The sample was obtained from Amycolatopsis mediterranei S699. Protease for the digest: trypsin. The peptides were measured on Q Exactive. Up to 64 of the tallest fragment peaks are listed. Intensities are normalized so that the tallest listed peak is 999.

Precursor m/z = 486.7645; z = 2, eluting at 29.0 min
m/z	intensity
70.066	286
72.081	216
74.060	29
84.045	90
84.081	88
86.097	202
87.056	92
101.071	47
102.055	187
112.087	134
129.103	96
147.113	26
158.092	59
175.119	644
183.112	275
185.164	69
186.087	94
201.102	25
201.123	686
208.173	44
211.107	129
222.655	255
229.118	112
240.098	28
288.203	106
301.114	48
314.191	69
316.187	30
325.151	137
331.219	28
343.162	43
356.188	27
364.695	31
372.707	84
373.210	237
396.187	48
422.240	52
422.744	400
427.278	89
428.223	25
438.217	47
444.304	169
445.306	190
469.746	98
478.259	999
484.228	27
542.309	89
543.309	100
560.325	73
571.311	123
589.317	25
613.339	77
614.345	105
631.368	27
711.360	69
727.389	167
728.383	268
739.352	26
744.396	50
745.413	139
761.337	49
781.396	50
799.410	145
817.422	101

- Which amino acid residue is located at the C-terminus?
  Residue: arginine (R).

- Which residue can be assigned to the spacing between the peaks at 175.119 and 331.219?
  The residue mass of arginine (R) is 156.101, which matches the gap of 156.100.

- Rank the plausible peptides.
    EVNADIRR, 99%

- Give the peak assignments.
  175.119,y1
331.219,y2
444.304,y3
372.707,y6++
422.240,y7++
229.118,b2
343.162,b3
158.092,y1-NH3
314.191,y2-NH3
427.278,y3-NH3
542.309,y4-NH3
613.339,y5-NH3
727.389,y6-NH3
211.107,b2-H2O
325.151,b3-H2O
396.187,b4-H2O
781.396,b7-NH3
102.055,a1
201.123,a2
478.259,precursor-NH3++
186.087,int. NA
301.114,int. NAD
72.081,imm V
84.045,imm E-H2O
86.097,imm L/I
87.056,imm N
112.087,imm R-NH3

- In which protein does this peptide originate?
  Small ribosomal subunit protein uS13 (rpsM, A0A9R0NRE2), residues 59 to 66.

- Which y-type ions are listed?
  y1, y2, y3, y6 and y7.

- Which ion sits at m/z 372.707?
  m/z 372.707 is due to y6++, that is, the last 6 residues (NADIRR), charge 2+.